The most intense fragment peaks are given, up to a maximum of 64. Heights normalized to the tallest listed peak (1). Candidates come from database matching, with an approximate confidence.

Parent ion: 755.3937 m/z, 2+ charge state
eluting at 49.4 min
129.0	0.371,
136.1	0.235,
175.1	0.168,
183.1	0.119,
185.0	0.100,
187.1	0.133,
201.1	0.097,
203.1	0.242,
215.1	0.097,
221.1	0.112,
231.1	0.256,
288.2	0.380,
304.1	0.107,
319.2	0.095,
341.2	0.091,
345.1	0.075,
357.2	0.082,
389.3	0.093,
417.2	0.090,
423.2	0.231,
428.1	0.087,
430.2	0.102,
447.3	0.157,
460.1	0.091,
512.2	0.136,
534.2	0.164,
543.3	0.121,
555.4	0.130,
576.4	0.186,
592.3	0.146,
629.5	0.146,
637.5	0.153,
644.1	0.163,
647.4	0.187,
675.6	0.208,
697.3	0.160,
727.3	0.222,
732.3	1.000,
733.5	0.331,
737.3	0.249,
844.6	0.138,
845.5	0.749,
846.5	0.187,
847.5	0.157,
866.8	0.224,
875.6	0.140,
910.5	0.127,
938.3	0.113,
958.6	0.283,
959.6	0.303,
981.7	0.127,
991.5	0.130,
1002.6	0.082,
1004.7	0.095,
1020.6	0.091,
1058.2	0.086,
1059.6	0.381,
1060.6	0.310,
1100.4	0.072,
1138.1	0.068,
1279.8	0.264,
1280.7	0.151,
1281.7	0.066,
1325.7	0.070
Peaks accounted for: y3 +TAK = 319.2, y4 +Q = 447.3, y5 +E = 576.4, y7 +GV = 732.3, y8 +I = 845.5, y9 +I = 958.6, y10 +T = 1059.6, y12 +GY = 1279.8, b2 +TE = 231.1, b3 +G = 288.2, y1-H2O = 129.0, y2-NH3 = 201.1, b5-H2O = 534.2, b6-H2O = 647.4, a2 = 203.1, a4 = 423.2, immonium Y = 136.1, y7+i = 733.5, y8+i = 846.5, y10+i = 1060.6, y12+i = 1280.7
Sequence: TEGYTIIGVEQTAK (confidence 99%)
Error: +0.4 ppm | Intensity explained: 53% | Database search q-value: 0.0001 | Measured neutral mass: 1508.773 Da | Residues whose order the peaks leave open: T1-E2, G8-V9, T12-K14

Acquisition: Taxon: Homo sapiens. Experimental condition: strain: HEK293T; material: cells; extract: GFP-Trap immunoprecipitate, on-bead tryptic digest. Protein cleavage by trypsin. Spectra were acquired by HCD fragmentation; the instrument was Orbitrap Fusion. Fragments were measured at unit resolution, so match them within 0.5 m/z.